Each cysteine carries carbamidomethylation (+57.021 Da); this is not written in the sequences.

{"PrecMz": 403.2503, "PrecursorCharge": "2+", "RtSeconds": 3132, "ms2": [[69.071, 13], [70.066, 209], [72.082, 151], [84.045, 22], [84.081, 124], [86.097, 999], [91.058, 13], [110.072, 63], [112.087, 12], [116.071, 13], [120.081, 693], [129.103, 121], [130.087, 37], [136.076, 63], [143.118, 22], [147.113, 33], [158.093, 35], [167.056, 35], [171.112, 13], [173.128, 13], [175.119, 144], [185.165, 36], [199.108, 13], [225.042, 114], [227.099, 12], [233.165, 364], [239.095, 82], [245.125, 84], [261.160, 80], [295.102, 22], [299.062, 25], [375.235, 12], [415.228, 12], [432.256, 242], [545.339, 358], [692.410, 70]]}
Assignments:
m/z 86.097: L/I immonium
m/z 112.087: R-NH3 immonium
m/z 120.081: F immonium
m/z 143.118: int(LG-CO)
m/z 158.093: y1-NH3
m/z 171.112: int(LG)
m/z 175.119: y1
m/z 233.165: a2
m/z 245.125: y2-NH3
m/z 261.160: b2
m/z 375.235: y3
m/z 415.228: y4-NH3
m/z 432.256: y4
m/z 545.339: y5
m/z 692.410: y6
Suggested sequence: LFLGLSR
ID confidence: confident, 99%
Modifications: none
Explained intensity: 72%
Cleavages seen: 5 of 6
Precursor neutral mass: 804.486 Da
Order not fixed by the main ion series: L5-S6

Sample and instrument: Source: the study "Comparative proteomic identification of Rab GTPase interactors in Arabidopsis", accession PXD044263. The sample under study is from Arabidopsis thaliana. Sample conditions: strain: Col-0; material: roots; treatment: naphthyl acetic acid; dose: 5 µM; time: 3 days after treatment (17 days growth); medium: 0.3x Murashige and Skoog, 1% sucrose, liquid; extract: anti-GFP co-immunoprecipitation of crosslinked microsomes. Proteins were subjected to digestion with trypsin. Note that the instrument was Q Exactive.